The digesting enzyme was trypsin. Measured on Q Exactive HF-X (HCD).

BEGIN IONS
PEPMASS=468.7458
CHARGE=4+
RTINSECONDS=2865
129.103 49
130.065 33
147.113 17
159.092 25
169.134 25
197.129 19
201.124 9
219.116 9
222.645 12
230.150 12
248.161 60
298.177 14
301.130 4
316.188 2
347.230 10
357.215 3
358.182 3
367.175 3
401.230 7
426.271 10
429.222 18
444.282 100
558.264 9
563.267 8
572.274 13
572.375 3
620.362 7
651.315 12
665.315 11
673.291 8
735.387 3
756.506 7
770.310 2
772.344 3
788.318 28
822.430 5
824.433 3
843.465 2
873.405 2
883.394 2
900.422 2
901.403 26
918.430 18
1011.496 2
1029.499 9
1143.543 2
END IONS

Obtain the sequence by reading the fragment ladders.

The precursor at m/z 468.7458 with charge 4+ has a neutral mass of 1870.954 Da.

From a start of water plus a proton (19.018), the y ions read from the C-terminal end:
y1 147.113: +128.095 = K
y2 248.161: +101.048 = T
y3 347.230: +99.069 = V
y4 444.282: +97.052 = P
Beyond the last y ion, up to the whole peptide (MH+): 1427.68 = residues not identified by this step

b ladder from the N-terminus, baseline proton = 1.007:
b ion 358.182: +357.175 = residues not identified by this step
b ion 429.222: +71.040 = A
b ion 558.264: +129.042 = E
b ion 673.291: +115.027 = D
b ion 788.318: +115.027 = D
b ion 901.403: +113.085 = L/I
b ion 1029.499: +128.096 = K
b ion 1143.543: +114.044 = N

Between the cleavages of b 1143.543 and y 444.282, by the precursor mass: 285.14 = possibly E + R, or V + W (order not shown)

These singly charged ions give only part of the sequence: <357.175>AEDDLKN<285.14>PVTK. Any L could be I.

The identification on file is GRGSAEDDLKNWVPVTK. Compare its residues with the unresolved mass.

- GRGS: calculated 357.176, observed 357.175
- WV: calculated 285.148, observed 285.14
The peptide's calculated mass is 1870.954 Da.

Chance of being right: 0.99
Fragment annotation: 129.103: y1-H2O | 147.113: y1 | 159.092: W immonium | 169.134: int VP-CO | 197.129: int VP | 201.124: int VT | 222.645: y4^2+ | 230.150: y2-H2O | 248.161: y2 | 298.177: int PVT | 301.130: int NW | 347.230: y3 | 357.215: int DLK | 358.182: b4 | 426.271: y4-H2O | 429.222: b5 | 444.282: y4 | 558.264: b6 | 563.267: b11-H2O^2+ | 572.274: b11^2+ | 665.315: b12^2+ | 673.291: b7 | 770.310: b8-H2O | 788.318: b8 | 873.405: a9 | 883.394: b9-H2O | 901.403: b9 | 1011.496: b10-H2O | 1029.499: b10 | 1143.543: b11